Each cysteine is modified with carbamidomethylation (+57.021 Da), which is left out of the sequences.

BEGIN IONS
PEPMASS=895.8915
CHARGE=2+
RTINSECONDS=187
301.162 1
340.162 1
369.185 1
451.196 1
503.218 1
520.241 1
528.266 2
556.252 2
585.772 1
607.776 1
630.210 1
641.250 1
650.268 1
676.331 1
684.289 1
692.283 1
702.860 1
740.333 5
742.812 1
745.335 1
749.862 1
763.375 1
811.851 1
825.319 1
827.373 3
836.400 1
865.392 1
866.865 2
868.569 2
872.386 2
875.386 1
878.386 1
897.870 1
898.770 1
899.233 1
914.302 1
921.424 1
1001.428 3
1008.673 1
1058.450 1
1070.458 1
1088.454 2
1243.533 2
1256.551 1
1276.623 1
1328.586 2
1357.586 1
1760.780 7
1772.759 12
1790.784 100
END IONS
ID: GGGGGGGRFSSSSGYGGGSSR
Est. probability: 90%
Alternatives: nothing close
PTMs: none
Calculated mass: 1789.7728 Da
From protein: Keratin, type I cytoskeletal 9 (KRT9, P35527)
Measured neutral mass: 1789.768 Da
Stretches of unproven order: G1-R8, G14-Y15, G17-R21
Annotation: 503.218 (y6-NH3) | 520.241 (y6) | 528.266 (a8) | 556.252 (b8) | 684.289 (b17-H2O++) | 740.333 (y8) | 827.373 (y9) | 1001.428 (y11) | 1070.458 (y12-H2O) | 1088.454 (y12) | 1328.586 (b16) | 1790.784 (precursor)

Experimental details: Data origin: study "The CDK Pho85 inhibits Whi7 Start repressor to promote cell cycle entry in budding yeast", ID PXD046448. Sample organism: Saccharomyces cerevisiae. Experimental condition: genotype: wild type; method: TiO2 phospho enrichment, timsTOF Flex ddaPASEF. Peptides were produced with trypsin as the protease.